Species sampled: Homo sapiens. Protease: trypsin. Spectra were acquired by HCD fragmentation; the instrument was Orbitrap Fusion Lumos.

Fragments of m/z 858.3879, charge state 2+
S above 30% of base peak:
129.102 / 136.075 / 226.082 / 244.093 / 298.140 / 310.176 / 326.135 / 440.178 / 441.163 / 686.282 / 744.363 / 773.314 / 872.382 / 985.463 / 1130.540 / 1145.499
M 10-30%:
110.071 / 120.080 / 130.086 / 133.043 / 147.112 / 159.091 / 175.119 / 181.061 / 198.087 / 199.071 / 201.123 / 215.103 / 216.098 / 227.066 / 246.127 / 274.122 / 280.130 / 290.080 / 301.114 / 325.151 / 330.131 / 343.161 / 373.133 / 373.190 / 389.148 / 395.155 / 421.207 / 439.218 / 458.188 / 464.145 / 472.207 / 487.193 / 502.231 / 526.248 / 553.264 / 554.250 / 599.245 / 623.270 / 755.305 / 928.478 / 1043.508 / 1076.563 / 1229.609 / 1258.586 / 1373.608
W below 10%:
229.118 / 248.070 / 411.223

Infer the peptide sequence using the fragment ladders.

The precursor sits at m/z 858.3879 with charge 2+, so the neutral mass is 1714.761 Da.

y series, C-terminal residue first, counted from water plus a proton (19.018):
y1 147.112: +128.094 = K
y2 310.176: +163.064 = Y
y3 439.218: +129.042 = E
y4 599.245: +160.027 = C(+57.02)
y5 686.282: +87.037 = S
y6 773.314: +87.032 = S
y7 872.382: +99.068 = V
y8 985.463: +113.081 = L/I
y9 1145.499: +160.036 = C(+57.02)
y10 1258.586: +113.087 = L/I
y11 1373.608: +115.022 = D
Interval from the last y ion to the full peptide (MH+): 342.16 = tentatively R + W, order unknown

b series, read from the N-terminus, beginning at a proton (1.007):
b2 244.093: +243.086 = tentatively D + Q, or E + N, or G + W, order unknown
b3 343.161: +99.068 = V
b4 458.188: +115.027 = D

Result: [gap 243.086]VDLC[Carbamidomethyl]LVSSC[Carbamidomethyl]EYK, incomplete where a mass is shown. Leu and Ile weigh the same, so both are written L.

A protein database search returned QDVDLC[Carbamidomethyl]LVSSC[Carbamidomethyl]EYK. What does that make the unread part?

243.086 Da is QD, whose residues add up to 243.086.
Calculated mass 1714.754 Da; observed 1714.761 Da.

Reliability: high, 99%
Matched peaks:
m/z 129.102: y1-H2O
m/z 130.086: y1-NH3
m/z 133.043: imm C(cam)
m/z 136.075: imm Y
m/z 147.112: y1
m/z 201.123: internal DL-CO
m/z 215.103: internal DV
m/z 216.098: a2
m/z 226.082: b2-H2O
m/z 227.066: b2-NH3
m/z 229.118: internal DL
m/z 244.093: b2
m/z 246.127: internal LC[Carbamidomethyl]-CO
m/z 248.070: internal SC[Carbamidomethyl]
m/z 274.122: internal LC[Carbamidomethyl]
m/z 290.080: internal C[Carbamidomethyl]E
m/z 310.176: y2
m/z 325.151: b3-H2O
m/z 326.135: b3-NH3
m/z 330.131: internal DVD
m/z 343.161: b3
m/z 373.190: internal C[Carbamidomethyl]LV
m/z 389.148: internal DLC[Carbamidomethyl]
m/z 421.207: y3-H2O
m/z 439.218: y3
m/z 440.178: b4-H2O
m/z 441.163: b4-NH3
m/z 458.188: b4
m/z 464.145: internal SSC[Carbamidomethyl]E
m/z 502.231: internal DLC[Carbamidomethyl]L
m/z 553.264: b5-H2O
m/z 554.250: b5-NH3
m/z 599.245: y4
m/z 686.282: y5
m/z 755.305: y6-H2O
m/z 773.314: y6
m/z 872.382: y7
m/z 985.463: y8
m/z 1145.499: y9
m/z 1258.586: y10
m/z 1373.608: y11